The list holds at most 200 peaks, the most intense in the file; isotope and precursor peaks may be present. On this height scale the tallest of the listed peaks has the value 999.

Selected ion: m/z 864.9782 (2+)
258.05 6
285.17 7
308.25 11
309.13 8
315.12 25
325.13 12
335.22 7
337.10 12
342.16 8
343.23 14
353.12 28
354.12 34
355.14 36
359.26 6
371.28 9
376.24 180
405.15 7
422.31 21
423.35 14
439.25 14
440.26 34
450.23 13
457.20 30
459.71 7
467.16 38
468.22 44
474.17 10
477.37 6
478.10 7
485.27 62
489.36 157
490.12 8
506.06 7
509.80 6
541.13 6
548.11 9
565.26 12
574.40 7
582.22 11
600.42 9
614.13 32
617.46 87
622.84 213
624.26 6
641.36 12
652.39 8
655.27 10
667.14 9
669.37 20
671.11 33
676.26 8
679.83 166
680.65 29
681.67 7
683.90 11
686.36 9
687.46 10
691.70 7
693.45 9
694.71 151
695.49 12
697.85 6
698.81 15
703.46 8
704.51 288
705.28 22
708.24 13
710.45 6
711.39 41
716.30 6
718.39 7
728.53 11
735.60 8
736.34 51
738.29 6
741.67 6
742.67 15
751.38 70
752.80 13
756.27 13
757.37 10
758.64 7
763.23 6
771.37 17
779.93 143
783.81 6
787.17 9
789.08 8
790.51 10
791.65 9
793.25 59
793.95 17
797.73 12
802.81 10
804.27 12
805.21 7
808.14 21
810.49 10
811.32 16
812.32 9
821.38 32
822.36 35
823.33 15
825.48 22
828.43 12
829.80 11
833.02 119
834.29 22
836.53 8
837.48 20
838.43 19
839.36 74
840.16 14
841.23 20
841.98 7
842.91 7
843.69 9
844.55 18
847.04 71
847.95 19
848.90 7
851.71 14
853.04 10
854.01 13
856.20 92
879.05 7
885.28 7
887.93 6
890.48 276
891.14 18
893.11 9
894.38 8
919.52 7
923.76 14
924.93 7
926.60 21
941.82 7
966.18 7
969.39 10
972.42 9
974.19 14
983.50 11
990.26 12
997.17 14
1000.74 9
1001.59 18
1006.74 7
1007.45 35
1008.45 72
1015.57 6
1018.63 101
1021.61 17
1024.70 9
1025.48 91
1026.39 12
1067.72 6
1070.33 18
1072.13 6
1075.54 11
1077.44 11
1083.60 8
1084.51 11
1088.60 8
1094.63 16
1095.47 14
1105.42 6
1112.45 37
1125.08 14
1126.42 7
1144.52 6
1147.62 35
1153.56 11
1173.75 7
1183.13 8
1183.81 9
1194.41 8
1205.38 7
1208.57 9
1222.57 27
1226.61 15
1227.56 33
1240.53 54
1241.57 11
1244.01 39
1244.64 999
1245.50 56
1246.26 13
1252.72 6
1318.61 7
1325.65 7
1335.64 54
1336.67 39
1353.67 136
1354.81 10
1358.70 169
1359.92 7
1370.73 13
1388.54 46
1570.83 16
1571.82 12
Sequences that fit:
1) GISLNPEQWSQLK(+229.16) (confident)
PTMs: a TMT 6/10/11-plex tag on K13; Matched intensity: 63%; Backbone bonds with an ion: 11 of 12; Protein: Activated RNA polymerase II transcriptional coactivator p15 (SUB1, P53999); Position in protein: 102-114; Taxon: Homo sapiens; Measured neutral mass: 1727.942 Da; Order not shown by the fragments: G1-I2
Assigned peaks:
m/z 1244.64: y8
m/z 704.51: y4
m/z 890.48: y5
m/z 622.84: y8^2
m/z 376.24: y1
m/z 1358.70: y9
m/z 679.83: y9^2
m/z 489.36: y2
m/z 779.93: y11^2
m/z 1353.67: b12
m/z 1018.63: y6
m/z 856.20: parent-18^2
m/z 1025.48: b9
m/z 617.46: y3
m/z 839.36: b8
m/z 1008.45: b9-17
m/z 485.27: b5
m/z 1245.50: y8+i
m/z 1335.64: b12-18
m/z 1240.53: b11
m/z 736.34: y10^2
m/z 468.22: b5-17
m/z 711.39: b7
m/z 467.16: b5-18
m/z 1112.45: b10
m/z 1007.45: b9-18
m/z 822.36: b8-17
m/z 1147.62: y7
m/z 1227.56: y8-17
m/z 821.38: b8-18
m/z 457.20: a5
m/z 353.12: b4-18
m/z 1222.57: b11-18
m/z 823.33: b8-17+i
m/z 840.16: b8+i
m/z 1026.39: b9+i
m/z 1241.57: b11+i
m/z 1354.81: b12+i

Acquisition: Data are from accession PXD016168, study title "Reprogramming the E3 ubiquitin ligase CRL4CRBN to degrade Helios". The sample analysed here came from Homo sapiens. Sample conditions: run type: fraction series; strain: Jurkat; material: cells; health: T-cell acute lymphoblastic leukemia cell line; time: 4 hours; tmt channels: vehicle (DMSO) x3, ALV1 1 µM, ALV2 1 µM; fraction: 5. Digestion was done with trypsin. Instrument: Orbitrap Fusion Lumos (fragmentation by CID). The fragment scans are low resolution (about ±0.5 m/z).